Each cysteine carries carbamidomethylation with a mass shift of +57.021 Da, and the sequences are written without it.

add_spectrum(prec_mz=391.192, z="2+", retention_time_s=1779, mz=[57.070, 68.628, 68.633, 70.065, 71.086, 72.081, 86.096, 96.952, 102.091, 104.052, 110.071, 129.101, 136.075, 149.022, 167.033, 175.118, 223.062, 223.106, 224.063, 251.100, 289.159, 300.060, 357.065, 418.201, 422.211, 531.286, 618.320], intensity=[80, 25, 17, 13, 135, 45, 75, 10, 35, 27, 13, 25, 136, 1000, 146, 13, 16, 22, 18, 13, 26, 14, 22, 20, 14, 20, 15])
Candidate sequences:
#1 YSLEGGR (secure)
Mods: none | Molecular formula: C33H52N10O12 | Theoretical neutral mass: 780.3766 Da | Backbone bonds with an ion: 5 of 6 | Observed mass: 780.369 Da | Stretches of unproven order: none
Fragment ions: 86.096 [imm. L/I]; 136.075 [imm. Y]; 175.118 [y1]; 223.106 [a2]; 251.100 [b2]; 289.159 [y3]; 418.201 [y4]; 531.286 [y5]; 618.320 [y6]

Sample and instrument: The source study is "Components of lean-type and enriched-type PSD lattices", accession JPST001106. Protein digestion was performed with trypsin. MS/MS on Q Exactive, fragmentation by HCD.